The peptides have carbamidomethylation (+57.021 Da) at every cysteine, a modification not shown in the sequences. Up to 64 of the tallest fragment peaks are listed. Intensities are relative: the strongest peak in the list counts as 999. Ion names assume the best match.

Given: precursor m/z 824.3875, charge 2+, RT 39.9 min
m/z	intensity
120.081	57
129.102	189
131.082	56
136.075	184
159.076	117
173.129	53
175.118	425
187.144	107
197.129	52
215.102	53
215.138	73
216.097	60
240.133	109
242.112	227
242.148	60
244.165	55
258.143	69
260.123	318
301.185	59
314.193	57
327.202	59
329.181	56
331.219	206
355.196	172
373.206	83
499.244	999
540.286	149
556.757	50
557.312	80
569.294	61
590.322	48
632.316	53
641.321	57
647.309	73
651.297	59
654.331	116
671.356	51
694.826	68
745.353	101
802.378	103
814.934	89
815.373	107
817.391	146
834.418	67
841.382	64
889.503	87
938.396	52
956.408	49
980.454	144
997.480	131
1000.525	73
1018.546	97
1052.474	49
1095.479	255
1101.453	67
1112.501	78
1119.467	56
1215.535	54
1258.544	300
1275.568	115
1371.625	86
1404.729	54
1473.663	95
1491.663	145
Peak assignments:
| m/z | ion |
|---|---|
| 131.08 | a2 |
| 136.08 | immonium Y |
| 159.08 | b2 |
| 175.12 | y1 |
| 187.14 | TL-CO internal |
| 197.13 | TL-H2O internal |
| 215.14 | TL internal |
| 242.11 | b3-H2O |
| 260.12 | b3 |
| 314.19 | y2-NH3 |
| 331.22 | y2 |
| 355.20 | b4-H2O |
| 373.21 | b4 |
| 499.24 | y7 2+ |
| 540.29 | y4-NH3 |
| 556.76 | y8 2+ |
| 557.31 | y4 |
| 651.30 | b6 |
| 654.33 | y5-NH3 |
| 671.36 | y5 |
| 694.83 | y10 2+ |
| 745.35 | y11 2+ |
| 817.39 | y6-NH3 |
| 834.42 | y6 |
| 980.45 | y7-NH3 |
| 997.48 | y7 |
| 1095.48 | y8-NH3 |
| 1112.50 | y8 |
| 1258.54 | y9-NH3 |
| 1275.57 | y9 |
| 1371.63 | y10-NH3 |
| 1473.66 | b12 |
Best hit: SATLYDYYNPERR (0.99)
Calculated mass: 1646.7689 Da; Mass error: -5.1 ppm; Intensity explained: 69%; Precursor neutral mass: 1646.760 Da; Order not fixed by the main ion series: S1-A2, P10-E11

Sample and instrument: Material from Homo sapiens was analysed. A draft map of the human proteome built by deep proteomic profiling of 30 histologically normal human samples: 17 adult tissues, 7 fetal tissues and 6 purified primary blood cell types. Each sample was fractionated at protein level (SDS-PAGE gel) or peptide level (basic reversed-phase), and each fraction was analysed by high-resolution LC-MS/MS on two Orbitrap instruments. Sample conditions: clinical group: histologically normal; time: fetal; material: liver; extract: basic reversed-phase peptide fractionation; method: basic reversed-phase fractionation, LTQ Orbitrap Elite; fraction: 01. Fragmentation by HCD.